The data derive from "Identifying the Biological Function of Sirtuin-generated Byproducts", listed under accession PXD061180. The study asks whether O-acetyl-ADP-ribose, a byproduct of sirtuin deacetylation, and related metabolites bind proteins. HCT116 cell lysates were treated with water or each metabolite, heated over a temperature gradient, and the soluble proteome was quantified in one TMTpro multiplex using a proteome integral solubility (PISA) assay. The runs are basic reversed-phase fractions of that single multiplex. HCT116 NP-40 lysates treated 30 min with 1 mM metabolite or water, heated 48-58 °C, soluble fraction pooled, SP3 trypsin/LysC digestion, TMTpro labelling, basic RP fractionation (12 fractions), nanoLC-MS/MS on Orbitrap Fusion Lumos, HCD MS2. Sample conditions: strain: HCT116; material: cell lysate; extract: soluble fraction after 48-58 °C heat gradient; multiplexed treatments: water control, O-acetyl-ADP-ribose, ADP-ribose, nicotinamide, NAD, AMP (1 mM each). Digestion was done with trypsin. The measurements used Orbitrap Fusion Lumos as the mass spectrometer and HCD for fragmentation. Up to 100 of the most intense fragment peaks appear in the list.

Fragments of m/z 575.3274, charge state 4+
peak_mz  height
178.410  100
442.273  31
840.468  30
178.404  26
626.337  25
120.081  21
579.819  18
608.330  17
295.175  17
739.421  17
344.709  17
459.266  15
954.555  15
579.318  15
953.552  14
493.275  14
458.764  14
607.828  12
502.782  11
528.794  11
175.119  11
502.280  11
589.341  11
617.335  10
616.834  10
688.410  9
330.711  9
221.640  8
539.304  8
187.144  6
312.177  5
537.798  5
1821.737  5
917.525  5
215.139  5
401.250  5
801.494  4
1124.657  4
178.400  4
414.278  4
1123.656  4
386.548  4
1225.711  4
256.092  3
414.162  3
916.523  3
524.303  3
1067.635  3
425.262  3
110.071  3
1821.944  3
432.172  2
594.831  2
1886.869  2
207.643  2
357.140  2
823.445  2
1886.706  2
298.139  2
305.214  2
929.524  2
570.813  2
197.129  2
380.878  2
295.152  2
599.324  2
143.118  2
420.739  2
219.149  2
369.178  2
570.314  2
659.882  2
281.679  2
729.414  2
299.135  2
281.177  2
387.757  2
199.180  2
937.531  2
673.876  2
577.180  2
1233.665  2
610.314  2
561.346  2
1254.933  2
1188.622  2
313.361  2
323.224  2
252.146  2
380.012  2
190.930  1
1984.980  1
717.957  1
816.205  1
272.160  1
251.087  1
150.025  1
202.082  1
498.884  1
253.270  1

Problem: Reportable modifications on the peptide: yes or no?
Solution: The answer is yes: a TMTpro tag on the N-terminus.

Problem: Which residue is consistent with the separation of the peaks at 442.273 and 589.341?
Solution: The residue matching the gap of 147.068 is phenylalanine (F), residue mass 147.068.

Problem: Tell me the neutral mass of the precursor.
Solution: Subtract 1.00728 from the m/z and multiply the result by 4: 2297.280 Da.

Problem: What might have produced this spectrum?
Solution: (tmtpro)-HFVIDSATGIITLSNLHR (high, 99%)

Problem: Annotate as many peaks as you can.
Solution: b1+ = 442.273; y7+ = 840.468; y5+ = 626.337; imm(F) = 120.081; b8-H2O++ M+1 = 579.819; y5-H2O+ = 608.330; b2++ = 295.175; y6+ = 739.421; b3++ = 344.709; b5++ M+1 = 459.266; y8+ M+1 = 954.555; b8-H2O++ = 579.318; y8+ = 953.552; b6-H2O++ = 493.275; b5++ = 458.764; b9-H2O++ = 607.828; b6++ M+1 = 502.782; b7-H2O++ = 528.794; y1+ = 175.119; b6++ = 502.280; b2+ = 589.341; b9++ M+1 = 617.335; b9++ = 616.834; b3+ = 688.410; b1++ = 221.640; y4+ = 539.304; int. IT-CO = 187.144; y2+ = 312.177; b7++ = 537.798; int. IT = 215.139; b4++ = 401.250; b4+ = 801.494; y10+ M+1 = 1124.657; a1+ = 414.278; y10+ = 1123.656; b5+ = 916.523; y3+ = 425.262; imm(H) = 110.071; y7-NH3+ = 823.445; intact tag = 305.214; int. IT-H2O = 197.129; y2-NH3+ = 295.152; y7++ = 420.739; a2+ = 561.346; int. TGI = 272.160; int. SN = 202.082

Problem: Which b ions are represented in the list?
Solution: b1, b2, b3, b4, b5, b6, b7 and b9.